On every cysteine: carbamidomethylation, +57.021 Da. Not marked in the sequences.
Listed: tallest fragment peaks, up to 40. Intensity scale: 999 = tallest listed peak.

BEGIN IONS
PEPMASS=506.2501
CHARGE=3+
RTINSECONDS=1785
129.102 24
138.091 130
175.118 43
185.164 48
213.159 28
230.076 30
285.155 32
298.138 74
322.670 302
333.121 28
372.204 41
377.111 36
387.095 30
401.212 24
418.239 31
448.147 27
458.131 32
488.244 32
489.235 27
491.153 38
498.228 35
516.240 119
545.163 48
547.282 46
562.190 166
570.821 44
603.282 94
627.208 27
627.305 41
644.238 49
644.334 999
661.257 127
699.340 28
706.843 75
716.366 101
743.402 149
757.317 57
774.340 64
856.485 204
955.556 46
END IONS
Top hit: NDM(ox)NAVLVPERDK
ID confidence: 0.99
Modified residues: oxidation on M3 | Precursor mass error: -4.4 ppm | Matched intensity: 77% | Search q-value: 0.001 | Organism: Nitrososphaera viennensis | Peptide ends: one end was not made by the enzyme
Peak assignments: 129.102 [y1-H2O], 185.164 [int. VL-CO], 213.159 [int. VL], 230.076 [b2], 285.155 [int. NAV], 322.670 [y5++], 333.121 [int. M(ox)NA], 372.204 [y6++], 377.111 [b3], 401.212 [y3-NH3], 418.239 [y3], 448.147 [int. DM(ox)NA], 491.153 [b4], 498.228 [int. PERD], 545.163 [b5-NH3], 547.282 [y4], 562.190 [b5], 570.821 [y10++], 627.305 [y5-NH3], 644.238 [b6-NH3], 644.334 [y5], 661.257 [b6], 743.402 [y6], 757.317 [b7-NH3], 774.340 [b7], 856.485 [y7], 955.556 [y8]

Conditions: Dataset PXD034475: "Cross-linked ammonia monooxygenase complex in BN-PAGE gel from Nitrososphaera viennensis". organism=Nitrososphaera viennensis EN76. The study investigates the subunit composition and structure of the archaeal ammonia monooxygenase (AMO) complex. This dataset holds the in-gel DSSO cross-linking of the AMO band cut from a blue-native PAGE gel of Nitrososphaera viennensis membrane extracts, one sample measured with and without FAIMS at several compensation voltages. Conditions of this sample: strain: EN76; material: membrane protein complex (ammonia monooxygenase band); treatment: DSSO cross-linking; medium: freshwater medium with ammonium chloride and pyruvate, continuous culture; extract: DDM membrane extract, BN-PAGE band 7. Digestion protease: trypsin. MS instrument: Q Exactive HF | fragmentation: HCD.